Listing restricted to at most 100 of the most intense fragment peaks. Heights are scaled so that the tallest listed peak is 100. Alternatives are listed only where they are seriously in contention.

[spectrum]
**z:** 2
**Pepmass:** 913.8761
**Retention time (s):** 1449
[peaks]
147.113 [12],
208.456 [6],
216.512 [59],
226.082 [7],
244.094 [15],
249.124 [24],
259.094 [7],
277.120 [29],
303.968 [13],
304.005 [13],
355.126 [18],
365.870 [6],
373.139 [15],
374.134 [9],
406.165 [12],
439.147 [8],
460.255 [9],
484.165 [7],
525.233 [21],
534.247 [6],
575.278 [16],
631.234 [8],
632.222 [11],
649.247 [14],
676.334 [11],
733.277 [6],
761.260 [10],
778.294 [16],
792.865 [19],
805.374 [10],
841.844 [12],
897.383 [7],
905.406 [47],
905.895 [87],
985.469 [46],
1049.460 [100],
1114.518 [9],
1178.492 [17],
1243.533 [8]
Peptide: FEENEEPM(+15.99)ETDQNAK
Conf.: 0.99
Molecular formula: C74H111N19O33S; Calculated monoisotopic mass: 1825.7312 Da; Precursor mass error: +3.5 ppm; Intensity explained: 57%; Bond coverage: 9 of 14; Protein match: Heat shock 70 kDa protein 4 (HSPA4, E1BBY7); Protein's organism: Bos taurus; Measured neutral mass: 1825.738 Da; Order taken from the database: F1-E2, N4-E5, P7-M8, Q12-A14
Peaks accounted for:
y_1	147.11
internal-EN-H2O	226.08
internal-EN	244.09
a_2	249.12
internal-EE	259.09
b_2	277.12
internal-EEN-H2O	355.13
internal-EEN	373.14
b_3	406.17
y_4	460.26
y_9^2	525.23
y_5	575.28
b_5-H2O	631.23
b_5-NH3	632.22
b_5	649.25
y_6	676.33
b_6-NH3	761.26
b_6	778.29
y_7	805.37
y_9-CH4SO	985.47
y_9	1049.46
y_10	1178.49

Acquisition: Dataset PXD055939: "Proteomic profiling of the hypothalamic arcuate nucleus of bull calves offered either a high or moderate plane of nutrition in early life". The biological material was derived from Bos taurus. The sample: material: hypothalamic arcuate nucleus. Peptides were generated by digestion with trypsin. Instrument: Q Exactive HF; fragmentation: HCD.